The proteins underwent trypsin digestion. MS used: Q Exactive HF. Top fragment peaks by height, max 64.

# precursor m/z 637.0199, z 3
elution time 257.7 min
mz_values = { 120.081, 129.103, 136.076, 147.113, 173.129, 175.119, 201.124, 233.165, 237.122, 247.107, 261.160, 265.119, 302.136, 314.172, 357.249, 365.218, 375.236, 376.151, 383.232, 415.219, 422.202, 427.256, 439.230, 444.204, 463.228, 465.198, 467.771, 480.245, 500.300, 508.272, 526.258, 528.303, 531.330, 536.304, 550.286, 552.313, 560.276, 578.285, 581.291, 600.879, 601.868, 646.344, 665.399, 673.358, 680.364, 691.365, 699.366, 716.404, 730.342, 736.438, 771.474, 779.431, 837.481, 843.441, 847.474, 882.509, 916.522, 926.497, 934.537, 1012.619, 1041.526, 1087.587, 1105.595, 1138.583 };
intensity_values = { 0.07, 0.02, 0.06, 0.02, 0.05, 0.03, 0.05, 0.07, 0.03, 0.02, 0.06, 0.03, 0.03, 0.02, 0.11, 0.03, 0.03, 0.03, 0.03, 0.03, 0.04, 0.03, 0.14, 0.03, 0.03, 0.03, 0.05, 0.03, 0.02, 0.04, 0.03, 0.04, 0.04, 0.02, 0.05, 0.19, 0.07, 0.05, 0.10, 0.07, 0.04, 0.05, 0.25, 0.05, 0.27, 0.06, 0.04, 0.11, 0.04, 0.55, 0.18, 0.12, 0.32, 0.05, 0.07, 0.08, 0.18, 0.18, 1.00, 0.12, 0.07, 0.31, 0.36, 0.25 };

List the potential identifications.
{"YTEALLIGNPTALLYTR": "near certain, 99%"}

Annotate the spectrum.
175.12 is y1 | 439.23 is y3 | 552.31 is y4 | 665.40 is y5 | 736.44 is y6 | 837.48 is y7 | 934.54 is y8 | 467.77 is y8 2+ | 1105.60 is y10 | 265.12 is b2 | 465.20 is b4 | 578.29 is b5 | 691.37 is b6 | 422.20 is y3-NH3 | 916.52 is y8-H2O | 1087.59 is y10-H2O | 247.11 is b2-H2O | 376.15 is b3-H2O | 560.28 is b5-H2O | 673.36 is b6-H2O | 237.12 is a2 | 550.29 is a5 | 302.14 is int. TEA | 314.17 is int. EAL | 415.22 is int. TEAL | 427.26 is int. EALL | 136.08 is immonium Y